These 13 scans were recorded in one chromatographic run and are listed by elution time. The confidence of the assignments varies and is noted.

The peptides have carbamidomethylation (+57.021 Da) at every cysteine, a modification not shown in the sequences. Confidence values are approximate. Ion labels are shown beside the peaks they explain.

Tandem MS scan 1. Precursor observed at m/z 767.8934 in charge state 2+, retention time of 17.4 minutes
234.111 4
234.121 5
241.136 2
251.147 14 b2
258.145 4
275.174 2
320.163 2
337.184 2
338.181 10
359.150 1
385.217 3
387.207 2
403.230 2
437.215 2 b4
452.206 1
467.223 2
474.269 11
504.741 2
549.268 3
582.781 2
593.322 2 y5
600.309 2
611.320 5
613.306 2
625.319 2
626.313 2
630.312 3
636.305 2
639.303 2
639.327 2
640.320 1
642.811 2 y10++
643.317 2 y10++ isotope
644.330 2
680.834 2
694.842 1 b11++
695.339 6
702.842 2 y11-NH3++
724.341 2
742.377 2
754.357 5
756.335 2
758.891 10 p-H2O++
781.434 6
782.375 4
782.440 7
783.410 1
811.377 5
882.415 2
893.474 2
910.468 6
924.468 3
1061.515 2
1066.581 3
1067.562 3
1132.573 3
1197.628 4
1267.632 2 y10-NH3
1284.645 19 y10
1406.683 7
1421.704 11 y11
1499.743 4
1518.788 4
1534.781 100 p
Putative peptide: LHEGYRWADFLK
Estimated probability: 90%
Other contenders: nothing close
Mods: none
Formula: C73H103N19O18
Theoretical neutral mass: 1533.7728 Da
Intensity explained: 50%
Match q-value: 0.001
Protein's organism: Caulobacter vibrioides
Order not shown by the fragments: E3-G4, Y5-W7, A8-L11

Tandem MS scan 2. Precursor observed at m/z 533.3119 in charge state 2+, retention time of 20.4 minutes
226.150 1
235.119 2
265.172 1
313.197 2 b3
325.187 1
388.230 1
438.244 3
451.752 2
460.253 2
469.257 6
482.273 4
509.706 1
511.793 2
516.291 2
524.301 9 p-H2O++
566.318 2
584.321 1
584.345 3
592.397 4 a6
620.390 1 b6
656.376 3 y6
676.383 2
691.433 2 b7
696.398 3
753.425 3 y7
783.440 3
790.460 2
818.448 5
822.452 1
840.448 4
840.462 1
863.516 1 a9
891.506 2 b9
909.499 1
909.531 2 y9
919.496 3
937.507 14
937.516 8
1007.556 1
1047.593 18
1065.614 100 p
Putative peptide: RGVPPIAAER
Estimated probability: 90%
Other contenders: nothing close
Mods: none
Formula: C46H80N16O13
Theoretical neutral mass: 1064.6091 Da
Intensity explained: 56%
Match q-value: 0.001
Protein's organism: Caulobacter vibrioides
Order not shown by the fragments: G2-V3, P5-I6, A8-E9

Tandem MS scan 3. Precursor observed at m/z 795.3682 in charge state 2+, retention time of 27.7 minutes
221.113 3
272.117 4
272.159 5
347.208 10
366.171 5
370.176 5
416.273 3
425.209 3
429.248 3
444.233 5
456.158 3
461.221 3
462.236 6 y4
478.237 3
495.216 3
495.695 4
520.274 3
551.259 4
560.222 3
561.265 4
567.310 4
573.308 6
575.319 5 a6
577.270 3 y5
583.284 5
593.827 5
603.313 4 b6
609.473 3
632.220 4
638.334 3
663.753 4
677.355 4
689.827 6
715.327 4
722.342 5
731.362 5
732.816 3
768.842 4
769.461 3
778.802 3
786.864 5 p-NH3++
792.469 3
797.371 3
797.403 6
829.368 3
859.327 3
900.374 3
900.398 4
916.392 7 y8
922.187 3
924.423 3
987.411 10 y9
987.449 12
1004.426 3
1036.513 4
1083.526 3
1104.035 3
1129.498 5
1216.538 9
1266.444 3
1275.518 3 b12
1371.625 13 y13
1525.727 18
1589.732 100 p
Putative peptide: FAGVDLASDHDM[+15.9949]PAK
Estimated probability: 90%
Other contenders: nothing close
Mods: oxidation on M12
Formula: C68H104N18O24S
Theoretical neutral mass: 1588.7192 Da
Intensity explained: 40%
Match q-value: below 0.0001
Protein's organism: Caulobacter vibrioides
Order not shown by the fragments: F1-A2, G3-L6, S8-H10, P13-K15

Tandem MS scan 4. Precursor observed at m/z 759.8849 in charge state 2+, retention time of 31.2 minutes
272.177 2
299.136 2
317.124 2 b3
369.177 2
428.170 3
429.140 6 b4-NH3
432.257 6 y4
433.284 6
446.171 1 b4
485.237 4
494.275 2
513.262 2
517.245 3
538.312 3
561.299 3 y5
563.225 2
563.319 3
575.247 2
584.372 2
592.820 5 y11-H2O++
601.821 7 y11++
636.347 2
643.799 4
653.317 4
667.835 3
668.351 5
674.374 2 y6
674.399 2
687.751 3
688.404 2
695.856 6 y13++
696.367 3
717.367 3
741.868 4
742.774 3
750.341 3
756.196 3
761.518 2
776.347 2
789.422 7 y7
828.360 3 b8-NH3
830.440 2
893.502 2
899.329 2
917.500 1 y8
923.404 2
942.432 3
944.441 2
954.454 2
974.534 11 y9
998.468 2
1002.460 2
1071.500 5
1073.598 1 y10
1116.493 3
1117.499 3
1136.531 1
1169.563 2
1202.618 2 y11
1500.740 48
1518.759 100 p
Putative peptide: QGMEVGKDIESLGR
Estimated probability: 99%
Other contenders: nothing close
Mods: none
Formula: C62H107N19O23S
Theoretical neutral mass: 1517.7508 Da
Intensity explained: 50%
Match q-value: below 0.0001
Protein's organism: Caulobacter vibrioides
Order not shown by the fragments: G2-M3, S11-R14

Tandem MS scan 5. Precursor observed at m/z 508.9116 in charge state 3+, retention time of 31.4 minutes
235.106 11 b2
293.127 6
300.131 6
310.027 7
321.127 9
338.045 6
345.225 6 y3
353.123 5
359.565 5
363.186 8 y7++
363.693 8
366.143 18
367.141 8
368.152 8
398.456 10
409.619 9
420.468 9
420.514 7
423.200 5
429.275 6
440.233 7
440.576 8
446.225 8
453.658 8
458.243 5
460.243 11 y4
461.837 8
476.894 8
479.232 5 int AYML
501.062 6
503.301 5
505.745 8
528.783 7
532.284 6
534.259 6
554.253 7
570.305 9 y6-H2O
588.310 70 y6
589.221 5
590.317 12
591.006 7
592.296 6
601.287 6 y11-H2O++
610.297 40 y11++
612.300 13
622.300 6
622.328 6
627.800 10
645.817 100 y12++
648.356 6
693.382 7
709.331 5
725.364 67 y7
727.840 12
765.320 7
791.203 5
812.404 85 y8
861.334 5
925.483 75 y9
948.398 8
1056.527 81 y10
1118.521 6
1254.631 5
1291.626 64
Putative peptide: AYAYMLSHGADGLR
Estimated probability: 99%
Other contenders: nothing close
Mods: none
Formula: C67H101N19O20S
Theoretical neutral mass: 1523.7191 Da
Intensity explained: 57%
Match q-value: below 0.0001
Protein's organism: Caulobacter vibrioides
Order not shown by the fragments: A1-Y2, G9-A10, G12-R14

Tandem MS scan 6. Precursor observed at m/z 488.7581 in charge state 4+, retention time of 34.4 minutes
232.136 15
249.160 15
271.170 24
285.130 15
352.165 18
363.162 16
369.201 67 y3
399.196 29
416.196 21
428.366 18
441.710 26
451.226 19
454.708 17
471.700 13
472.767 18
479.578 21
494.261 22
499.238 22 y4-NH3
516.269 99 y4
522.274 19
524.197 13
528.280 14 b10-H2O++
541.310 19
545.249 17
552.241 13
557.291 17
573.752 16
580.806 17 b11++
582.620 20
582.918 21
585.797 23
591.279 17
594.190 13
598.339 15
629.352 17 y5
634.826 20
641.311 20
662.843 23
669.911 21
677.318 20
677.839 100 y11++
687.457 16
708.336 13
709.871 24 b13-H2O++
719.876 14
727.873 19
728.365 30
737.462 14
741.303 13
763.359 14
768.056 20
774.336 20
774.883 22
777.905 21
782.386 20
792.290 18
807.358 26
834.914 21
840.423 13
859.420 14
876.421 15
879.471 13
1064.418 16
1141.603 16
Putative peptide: GVKDVVFDRGSYIFHGR
Estimated probability: 90%
Other contenders: nothing close
Mods: none
Formula: C89H134N26O24
Theoretical neutral mass: 1951.0064 Da
Intensity explained: 26%
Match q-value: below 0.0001
Protein's organism: Caulobacter vibrioides
Order not shown by the fragments: G1-V6, F7-S11, H15-R17

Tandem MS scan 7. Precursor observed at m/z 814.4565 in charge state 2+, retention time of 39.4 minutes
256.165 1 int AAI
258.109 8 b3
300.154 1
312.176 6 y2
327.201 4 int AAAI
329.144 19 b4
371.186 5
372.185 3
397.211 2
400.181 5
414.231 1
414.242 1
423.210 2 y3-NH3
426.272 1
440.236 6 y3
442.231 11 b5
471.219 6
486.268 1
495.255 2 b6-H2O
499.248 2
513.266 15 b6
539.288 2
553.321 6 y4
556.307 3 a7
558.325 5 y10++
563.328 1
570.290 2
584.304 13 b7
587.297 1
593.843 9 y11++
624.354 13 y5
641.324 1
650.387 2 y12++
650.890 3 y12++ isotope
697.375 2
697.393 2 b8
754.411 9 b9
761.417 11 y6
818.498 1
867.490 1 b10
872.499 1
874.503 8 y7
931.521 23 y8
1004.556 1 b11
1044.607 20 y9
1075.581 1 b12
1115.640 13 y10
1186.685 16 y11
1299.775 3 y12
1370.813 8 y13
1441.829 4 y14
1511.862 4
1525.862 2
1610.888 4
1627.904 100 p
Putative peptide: DAAAIAALGLHALQHR
Estimated probability: 99%
Other contenders: nothing close
Mods: none
Formula: C71H118N24O20
Theoretical neutral mass: 1626.8954 Da
Intensity explained: 87%
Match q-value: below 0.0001
Protein's organism: Caulobacter vibrioides
Order not shown by the fragments: D1-A2, H15-R16

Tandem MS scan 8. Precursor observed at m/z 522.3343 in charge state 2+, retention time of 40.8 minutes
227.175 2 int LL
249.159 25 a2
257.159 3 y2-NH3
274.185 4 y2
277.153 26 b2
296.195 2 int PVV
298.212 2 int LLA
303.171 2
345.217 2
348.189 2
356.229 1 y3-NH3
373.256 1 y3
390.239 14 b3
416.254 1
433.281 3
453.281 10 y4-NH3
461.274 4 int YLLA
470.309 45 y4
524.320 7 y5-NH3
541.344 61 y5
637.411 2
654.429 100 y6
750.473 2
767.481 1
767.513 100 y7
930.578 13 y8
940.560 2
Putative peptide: LYLLAPVVR
Estimated probability: 99%
Other contenders: nothing close
Mods: none
Formula: C51H86N12O11
Theoretical neutral mass: 1042.6539 Da
Intensity explained: 96%
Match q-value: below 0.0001
Protein's organism: Caulobacter vibrioides
Order not shown by the fragments: V8-R9

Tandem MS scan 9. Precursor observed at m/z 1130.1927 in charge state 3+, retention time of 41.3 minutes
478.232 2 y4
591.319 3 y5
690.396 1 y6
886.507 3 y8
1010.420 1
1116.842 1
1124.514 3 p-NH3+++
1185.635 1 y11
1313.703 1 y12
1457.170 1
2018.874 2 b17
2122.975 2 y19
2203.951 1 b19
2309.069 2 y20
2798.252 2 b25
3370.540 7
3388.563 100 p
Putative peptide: QDGSEHEVVVWCSNDYLGQGQNPVVLEAMK
Estimated probability: 90%
Other contenders: nothing close
Mods: only the fixed ones
Formula: C145H222N40O50S2
Theoretical neutral mass: 3387.5500 Da
Intensity explained: 92%
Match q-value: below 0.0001
Protein's organism: Caulobacter vibrioides
Order not shown by the fragments: Q1-V10, C12-L17, G20-N22, P23-V24, E27-K30

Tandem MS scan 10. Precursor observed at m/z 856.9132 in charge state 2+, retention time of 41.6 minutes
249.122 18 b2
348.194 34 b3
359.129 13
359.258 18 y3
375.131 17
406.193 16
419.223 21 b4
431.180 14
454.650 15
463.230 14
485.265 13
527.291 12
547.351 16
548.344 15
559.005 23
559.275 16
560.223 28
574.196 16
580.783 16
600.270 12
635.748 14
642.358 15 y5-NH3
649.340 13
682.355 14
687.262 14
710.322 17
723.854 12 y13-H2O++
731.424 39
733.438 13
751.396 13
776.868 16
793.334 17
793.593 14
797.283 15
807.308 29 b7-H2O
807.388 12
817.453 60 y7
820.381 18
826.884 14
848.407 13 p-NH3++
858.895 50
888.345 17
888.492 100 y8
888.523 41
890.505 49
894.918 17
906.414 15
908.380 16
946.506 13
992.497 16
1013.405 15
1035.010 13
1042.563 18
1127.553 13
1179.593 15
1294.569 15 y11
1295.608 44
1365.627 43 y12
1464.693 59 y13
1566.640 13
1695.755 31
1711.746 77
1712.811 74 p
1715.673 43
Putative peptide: TFVADCMASANWLVK
Estimated probability: 90%
Other contenders: nothing close
Mods: only the fixed ones
Formula: C76H117N19O22S2
Theoretical neutral mass: 1711.8062 Da
Intensity explained: 33%
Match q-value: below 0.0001
Protein's organism: Caulobacter vibrioides
Order not shown by the fragments: T1-F2, D5-M7, S9-W12, L13-K15

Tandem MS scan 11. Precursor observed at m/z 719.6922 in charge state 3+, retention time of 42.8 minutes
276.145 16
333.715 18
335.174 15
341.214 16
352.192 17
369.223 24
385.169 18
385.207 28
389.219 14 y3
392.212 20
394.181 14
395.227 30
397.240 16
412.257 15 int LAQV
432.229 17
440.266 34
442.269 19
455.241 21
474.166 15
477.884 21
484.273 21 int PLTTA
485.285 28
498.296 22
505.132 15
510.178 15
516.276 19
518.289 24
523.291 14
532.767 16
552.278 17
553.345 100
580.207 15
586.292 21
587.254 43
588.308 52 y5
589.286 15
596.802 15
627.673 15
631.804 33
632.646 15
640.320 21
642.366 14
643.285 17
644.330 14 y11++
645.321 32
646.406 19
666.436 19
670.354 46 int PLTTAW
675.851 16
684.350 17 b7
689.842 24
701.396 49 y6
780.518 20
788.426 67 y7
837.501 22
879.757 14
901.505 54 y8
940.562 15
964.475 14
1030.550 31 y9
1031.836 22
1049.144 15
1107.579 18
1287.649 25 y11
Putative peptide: AEPLTTAWPCEISLAQVDR
Estimated probability: 90%
Other contenders: nothing close
Mods: only the fixed ones
Formula: C94H149N25O31S
Theoretical neutral mass: 2156.0572 Da
Intensity explained: 27%
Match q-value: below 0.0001
Protein's organism: Caulobacter vibrioides
Order not shown by the fragments: A1-A7, P9-C10, A15-Q16, V17-R19
Further peaks fit a co-eluting peptide: VDAVISHNSIDQVILIAPPR, charge 3, m/z 719.74; its peaks: y3 369.223, b4 385.207, b5 498.296, y5 553.345

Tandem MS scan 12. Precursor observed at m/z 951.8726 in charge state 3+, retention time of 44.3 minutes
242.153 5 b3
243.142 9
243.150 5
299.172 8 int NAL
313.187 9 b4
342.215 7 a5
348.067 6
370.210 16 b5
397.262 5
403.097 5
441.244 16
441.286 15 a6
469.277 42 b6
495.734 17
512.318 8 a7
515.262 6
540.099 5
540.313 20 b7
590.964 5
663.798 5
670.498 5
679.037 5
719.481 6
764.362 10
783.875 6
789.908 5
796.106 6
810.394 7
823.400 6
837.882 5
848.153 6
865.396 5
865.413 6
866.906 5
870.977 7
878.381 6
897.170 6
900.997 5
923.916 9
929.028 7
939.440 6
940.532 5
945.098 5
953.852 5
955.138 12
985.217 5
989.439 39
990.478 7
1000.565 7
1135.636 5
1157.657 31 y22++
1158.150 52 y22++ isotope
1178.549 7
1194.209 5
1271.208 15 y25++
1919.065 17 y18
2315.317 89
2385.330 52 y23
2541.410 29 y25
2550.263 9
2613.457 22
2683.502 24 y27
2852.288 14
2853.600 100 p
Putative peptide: AVAAGVAPNALAQPVAKPVEPPFAAILDR
Estimated probability: 90%
Other contenders: nothing close
Mods: none
Formula: C131H213N35O36
Theoretical neutral mass: 2852.5912 Da
Intensity explained: 50%
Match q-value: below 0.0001
Protein's organism: Caulobacter vibrioides
Order not shown by the fragments: A1-V2, P8-L11, A12-R29

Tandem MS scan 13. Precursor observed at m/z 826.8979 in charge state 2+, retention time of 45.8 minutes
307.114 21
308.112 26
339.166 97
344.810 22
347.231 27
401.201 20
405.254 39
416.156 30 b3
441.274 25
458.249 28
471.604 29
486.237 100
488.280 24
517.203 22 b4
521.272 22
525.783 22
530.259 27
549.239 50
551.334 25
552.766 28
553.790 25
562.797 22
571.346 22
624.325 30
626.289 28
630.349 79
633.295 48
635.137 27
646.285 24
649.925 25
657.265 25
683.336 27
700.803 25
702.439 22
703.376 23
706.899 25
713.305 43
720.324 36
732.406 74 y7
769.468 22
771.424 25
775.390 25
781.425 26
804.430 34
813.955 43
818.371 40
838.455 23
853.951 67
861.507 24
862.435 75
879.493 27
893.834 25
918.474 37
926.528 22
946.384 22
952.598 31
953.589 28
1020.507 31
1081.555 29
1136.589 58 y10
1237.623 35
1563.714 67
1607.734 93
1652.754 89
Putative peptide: NDWTAFWGINMIGK
Estimated probability: 75%
Other contenders: nothing close

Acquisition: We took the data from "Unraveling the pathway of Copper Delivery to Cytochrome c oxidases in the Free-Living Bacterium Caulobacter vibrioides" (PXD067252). Species: Caulobacter vibrioides NA1000. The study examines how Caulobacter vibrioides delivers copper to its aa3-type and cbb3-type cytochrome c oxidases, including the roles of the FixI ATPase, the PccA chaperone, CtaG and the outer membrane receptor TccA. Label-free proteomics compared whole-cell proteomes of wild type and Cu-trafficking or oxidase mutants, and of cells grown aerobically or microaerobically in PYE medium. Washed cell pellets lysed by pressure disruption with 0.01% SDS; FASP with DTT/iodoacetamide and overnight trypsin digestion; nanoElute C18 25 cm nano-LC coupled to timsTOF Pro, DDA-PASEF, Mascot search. Conditions of this sample: strain: NA1000; material: whole cells. Cleaved with trypsin. Instrument for these spectra: timsTOF Pro.